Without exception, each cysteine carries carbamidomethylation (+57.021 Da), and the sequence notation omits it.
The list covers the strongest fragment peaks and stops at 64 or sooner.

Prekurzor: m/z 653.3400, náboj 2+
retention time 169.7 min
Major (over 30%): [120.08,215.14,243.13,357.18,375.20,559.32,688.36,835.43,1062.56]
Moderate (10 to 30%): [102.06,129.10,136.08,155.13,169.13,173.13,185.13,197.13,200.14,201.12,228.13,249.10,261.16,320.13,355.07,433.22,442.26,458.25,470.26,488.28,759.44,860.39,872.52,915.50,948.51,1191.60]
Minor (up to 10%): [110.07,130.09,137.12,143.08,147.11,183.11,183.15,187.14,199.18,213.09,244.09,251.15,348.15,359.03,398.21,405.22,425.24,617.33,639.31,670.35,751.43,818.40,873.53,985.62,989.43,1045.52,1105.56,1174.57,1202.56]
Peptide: LENLFEALNNK with an M+1 precursor
Probability: 90%
Modifications: none
Calculated mass: 1303.6772 Da
Explained intensity: 69%
From protein: Caspase-14 (CASP14, P31944)
Interpreted peaks: 147.11: y1 | 261.16: y2 | 375.20: y3 | 488.28: y4 | 559.32: y5 | 688.36: y6 | 835.43: y7 | 948.51: y8 | 1062.56: y9 | 1191.60: y10 | 243.13: b2 | 357.18: b3 | 470.26: b4 | 617.33: b5 | 129.10: y1-H2O | 130.09: y1-NH3 | 670.35: y6-H2O | 818.40: y7-NH3 | 1045.52: y9-NH3 | 1174.57: y10-NH3 | 215.14: a2 | 442.26: a4 | 185.13: int. AL | 200.14: int. NL-CO | 228.13: int. NL | 244.09: int. EN | 348.15: int. FEA | 102.06: imm(E) | 120.08: imm(F)

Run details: Organism: Homo sapiens. The digesting enzyme was trypsin. Fragmented using HCD.